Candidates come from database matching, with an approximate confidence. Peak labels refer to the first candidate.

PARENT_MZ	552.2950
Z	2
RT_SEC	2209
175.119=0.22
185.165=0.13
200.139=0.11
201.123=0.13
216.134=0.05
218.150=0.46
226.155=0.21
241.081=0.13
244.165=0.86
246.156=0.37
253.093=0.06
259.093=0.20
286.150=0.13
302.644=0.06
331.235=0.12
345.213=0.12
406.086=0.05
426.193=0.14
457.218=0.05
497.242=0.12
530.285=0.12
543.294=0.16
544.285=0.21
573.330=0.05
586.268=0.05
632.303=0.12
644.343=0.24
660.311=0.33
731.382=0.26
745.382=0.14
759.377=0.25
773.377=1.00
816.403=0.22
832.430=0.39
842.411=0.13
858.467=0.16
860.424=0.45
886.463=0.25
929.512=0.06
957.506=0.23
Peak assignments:
226.155 → y2-18
244.165 → y2
286.150 → b2
345.213 → y3
497.242 → b5
543.294 → precursor-18^2
660.311 → b6
731.382 → a7
759.377 → b7
832.430 → a8
842.411 → b8-18
860.424 → b8
Possible identities:
  REPGGYVTPK, probability 99%
PTMs: none
Calculated monoisotopic mass: 1102.5771 Da
Precursor mass error: -1.5 ppm
Backbone bonds with an ion: 5 of 9
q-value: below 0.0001
Protein's organism: Ruegeria pomeroyi

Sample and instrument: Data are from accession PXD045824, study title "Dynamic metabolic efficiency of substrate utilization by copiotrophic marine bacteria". The study's record names Alteromonas macleodii and Ruegeria pomeroyi DSS-3. Sample details: strain: DSS-3; material: cells; medium: acetate. The peptides result from digestion with trypsin. Recorded on Orbitrap Fusion.